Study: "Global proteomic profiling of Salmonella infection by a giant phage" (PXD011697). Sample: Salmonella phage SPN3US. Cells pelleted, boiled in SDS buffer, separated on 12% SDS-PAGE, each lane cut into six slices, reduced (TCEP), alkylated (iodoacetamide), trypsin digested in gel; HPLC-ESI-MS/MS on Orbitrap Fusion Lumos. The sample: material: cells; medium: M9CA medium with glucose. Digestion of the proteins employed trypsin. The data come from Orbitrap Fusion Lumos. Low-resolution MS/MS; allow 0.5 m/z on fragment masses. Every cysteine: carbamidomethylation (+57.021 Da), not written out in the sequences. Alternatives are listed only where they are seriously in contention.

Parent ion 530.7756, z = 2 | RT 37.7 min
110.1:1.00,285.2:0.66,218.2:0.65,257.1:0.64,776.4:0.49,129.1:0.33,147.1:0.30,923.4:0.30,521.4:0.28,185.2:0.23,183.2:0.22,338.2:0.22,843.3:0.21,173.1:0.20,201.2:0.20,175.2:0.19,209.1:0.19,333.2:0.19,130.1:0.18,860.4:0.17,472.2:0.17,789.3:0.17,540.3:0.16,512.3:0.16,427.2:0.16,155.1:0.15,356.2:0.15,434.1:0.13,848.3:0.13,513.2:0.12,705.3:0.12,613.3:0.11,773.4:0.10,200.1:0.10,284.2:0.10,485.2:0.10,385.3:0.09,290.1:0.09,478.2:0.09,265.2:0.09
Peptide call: HFAALSTN[Deamidated]AK (confident)
Chemical formula: C47H73N13O15
Bond coverage: 9 of 9
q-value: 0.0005
Measured neutral mass: 1059.537 Da
Order taken from the database: none
Interpreted peaks:
b_2: 285.2
y_2: 218.2
a_2: 257.1
y_8: 776.4
y_1-H2O: 129.1
y_1: 147.1
y_9: 923.4
y_5: 521.4
b_3-H2O: 338.2
b_8: 843.3
y_2-NH3: 201.2
y_3: 333.2
b_5: 540.3
a_5: 512.3
b_4: 427.2
b_3: 356.2
y_4: 434.1
y_7: 705.3
y_2-H2O: 200.1